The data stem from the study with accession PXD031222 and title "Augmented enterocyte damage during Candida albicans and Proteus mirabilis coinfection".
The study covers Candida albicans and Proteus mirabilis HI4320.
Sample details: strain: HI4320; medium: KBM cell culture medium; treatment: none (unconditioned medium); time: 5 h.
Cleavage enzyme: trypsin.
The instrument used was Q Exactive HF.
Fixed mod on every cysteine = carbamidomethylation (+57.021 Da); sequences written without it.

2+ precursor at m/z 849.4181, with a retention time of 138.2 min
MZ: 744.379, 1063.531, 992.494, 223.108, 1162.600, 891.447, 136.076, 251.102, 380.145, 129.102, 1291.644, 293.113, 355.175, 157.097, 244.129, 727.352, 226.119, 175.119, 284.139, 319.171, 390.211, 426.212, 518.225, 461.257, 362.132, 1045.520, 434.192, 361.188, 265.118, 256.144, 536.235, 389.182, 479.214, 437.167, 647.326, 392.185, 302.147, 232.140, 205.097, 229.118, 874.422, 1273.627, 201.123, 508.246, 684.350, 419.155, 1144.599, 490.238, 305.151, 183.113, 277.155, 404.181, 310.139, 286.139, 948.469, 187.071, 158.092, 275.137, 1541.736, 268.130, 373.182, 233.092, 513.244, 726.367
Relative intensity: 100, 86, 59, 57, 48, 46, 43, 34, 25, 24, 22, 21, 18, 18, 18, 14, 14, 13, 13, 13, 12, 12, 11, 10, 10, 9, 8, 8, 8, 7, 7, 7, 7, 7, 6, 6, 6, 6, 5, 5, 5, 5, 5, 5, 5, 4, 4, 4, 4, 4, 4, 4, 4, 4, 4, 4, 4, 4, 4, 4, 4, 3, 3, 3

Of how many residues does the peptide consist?
Residues: 16.

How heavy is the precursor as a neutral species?
With 1.00728 as the proton mass, (m/z − 1.00728) × 2 = 1696.822 Da.

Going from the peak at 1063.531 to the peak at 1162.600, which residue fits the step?
Difference 99.069, in line with valine (V) (residue mass 99.068).

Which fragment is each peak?
175.12 [y1+] | 232.14 [y2+] | 319.17 [y3+] | 390.21 [y4+] | 647.33 [y6+] | 744.38 [y7+] | 891.45 [y8+] | 992.49 [y9+] | 1063.53 [y10+] | 1162.60 [y11+] | 1291.64 [y12+] | 1541.74 [y14+] | 157.10 [b2+] | 244.13 [b3+] | 536.24 [b5+] | 158.09 [y1-NH3+] | 302.15 [y3-NH3+] | 373.18 [y4-NH3+] | 726.37 [y7-H2O+] | 727.35 [y7-NH3+] | 874.42 [y8-NH3+] | 1045.52 [y10-H2O+] | 1144.60 [y11-H2O+] | 1273.63 [y12-H2O+] | 226.12 [b3-H2O+] | 389.18 [b4-H2O+] | 518.23 [b5-H2O+] | 129.10 [a2+] | 201.12 [internal EV-CO] | 223.11 [internal SY-CO] | 229.12 [internal EV] | 233.09 [internal SY-H2O] | 251.10 [internal SY] | 256.14 [internal PW-CO] | 265.12 [internal YE-CO] | 284.14 [internal PW] | 293.11 [internal YE] | 355.18 [internal PWA] | 362.13 [internal SYE-H2O] | 380.15 [internal SYE] | 426.21 [internal PWAA] | 479.21 [internal VSYE] | 513.24 [internal PWAAS] | 136.08 [Imm-Y]

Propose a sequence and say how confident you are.
1. GVSYEVATFPWAASGR (confidence 99%)

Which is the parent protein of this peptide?
Dihydrolipoyl dehydrogenase (lpdA, B4F0Y6, Proteus mirabilis), residues 371 to 386.